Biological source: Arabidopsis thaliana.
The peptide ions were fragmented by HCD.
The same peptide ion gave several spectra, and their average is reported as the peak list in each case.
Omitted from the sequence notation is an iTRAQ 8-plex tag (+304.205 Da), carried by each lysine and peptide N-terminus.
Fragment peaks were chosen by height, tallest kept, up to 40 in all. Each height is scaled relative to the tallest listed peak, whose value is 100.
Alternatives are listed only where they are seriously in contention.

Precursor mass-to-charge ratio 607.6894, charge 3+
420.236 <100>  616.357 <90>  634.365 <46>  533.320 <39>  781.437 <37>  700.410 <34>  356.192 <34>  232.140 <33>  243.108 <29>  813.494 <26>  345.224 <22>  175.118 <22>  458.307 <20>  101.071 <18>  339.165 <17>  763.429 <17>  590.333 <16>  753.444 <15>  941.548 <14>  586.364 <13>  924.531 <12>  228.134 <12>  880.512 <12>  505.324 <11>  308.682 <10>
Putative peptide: DLTFVQLNQLIGR (0.99)
Modifications: only the fixed ones | Calculated mass: 1820.0463 Da | Share of listed intensity explained: 94% | Bond coverage: 12 of 12 | Order taken from the database: none
Assignments:
y(1)	175.118
y(2)	232.140
y(3)	345.224
y(4)	458.307
y(5)	586.364
y(6)	700.410
y(7)	813.494
y(8)	941.548
b(1)	420.236
b(2)	533.320
b(3)	634.365
b(4)	781.437
b(5)	880.512
y(8)-NH3	924.531
b(3)-H2O	616.357
b(4)-H2O	763.429
a(2)	505.324
a(4)	753.444
internal-VQ	228.134
internal-NQ	243.108
internal-QLN	356.192
immonium Q	101.071